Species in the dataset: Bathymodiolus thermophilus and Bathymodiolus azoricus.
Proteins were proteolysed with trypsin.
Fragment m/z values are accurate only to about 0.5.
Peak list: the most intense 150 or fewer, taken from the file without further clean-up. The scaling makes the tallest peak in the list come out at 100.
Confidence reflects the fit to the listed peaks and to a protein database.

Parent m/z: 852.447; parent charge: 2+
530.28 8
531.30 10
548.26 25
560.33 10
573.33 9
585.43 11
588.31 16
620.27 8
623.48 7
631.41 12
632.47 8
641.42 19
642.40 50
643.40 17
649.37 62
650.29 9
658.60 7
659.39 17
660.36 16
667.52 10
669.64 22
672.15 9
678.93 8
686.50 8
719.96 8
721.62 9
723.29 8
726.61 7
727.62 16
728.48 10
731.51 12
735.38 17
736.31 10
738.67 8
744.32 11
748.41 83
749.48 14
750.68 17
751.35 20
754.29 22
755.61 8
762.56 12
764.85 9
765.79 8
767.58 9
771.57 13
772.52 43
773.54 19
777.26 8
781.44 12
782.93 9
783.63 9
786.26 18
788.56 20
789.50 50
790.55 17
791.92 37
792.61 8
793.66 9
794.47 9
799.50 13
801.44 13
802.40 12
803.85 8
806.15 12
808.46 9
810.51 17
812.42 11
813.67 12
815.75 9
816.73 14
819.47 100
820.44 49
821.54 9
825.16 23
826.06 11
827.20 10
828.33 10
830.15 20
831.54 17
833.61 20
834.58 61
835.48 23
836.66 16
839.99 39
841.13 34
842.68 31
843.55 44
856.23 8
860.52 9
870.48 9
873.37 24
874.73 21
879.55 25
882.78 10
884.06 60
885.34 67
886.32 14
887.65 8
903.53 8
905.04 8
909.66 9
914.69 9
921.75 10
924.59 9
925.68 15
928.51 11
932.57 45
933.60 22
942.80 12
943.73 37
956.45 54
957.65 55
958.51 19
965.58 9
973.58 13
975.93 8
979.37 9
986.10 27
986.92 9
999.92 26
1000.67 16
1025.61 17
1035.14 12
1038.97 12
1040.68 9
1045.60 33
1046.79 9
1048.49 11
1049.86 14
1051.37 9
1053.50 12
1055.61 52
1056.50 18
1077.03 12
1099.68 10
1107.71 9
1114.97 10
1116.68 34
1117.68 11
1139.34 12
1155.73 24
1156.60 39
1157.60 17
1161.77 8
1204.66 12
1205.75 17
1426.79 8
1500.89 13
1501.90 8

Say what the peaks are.
548.26  y5
649.37  y6
748.41  y7
819.47  y8
932.57  y9
1045.60  y10
1116.68  y11
588.31  b5
659.39  b6
772.52  b7
956.45  b9
1055.61  b10
1156.60  b11
530.28  y5-H2O
531.30  y5-NH3
801.44  y8-H2O
641.42  b6-H2O
560.33  a5
843.55  p-H2O++
650.29  y6 M+1
749.48  y7 M+1
773.54  b7 M+1
820.44  y8 M+1
933.60  y9 M+1
1046.79  y10 M+1
1056.50  b10 M+1
1117.68  y11 M+1
1157.60  b11 M+1

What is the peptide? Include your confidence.
MDLDIALLAVTNTEGK
Reliability: firm

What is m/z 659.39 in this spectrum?
m/z 659.39 corresponds to b6, i.e. the first 6 residues (MDLDIA), charge 1+.

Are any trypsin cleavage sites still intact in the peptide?
Count: 0.

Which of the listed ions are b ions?
b5, b6, b7, b9, b10 and b11.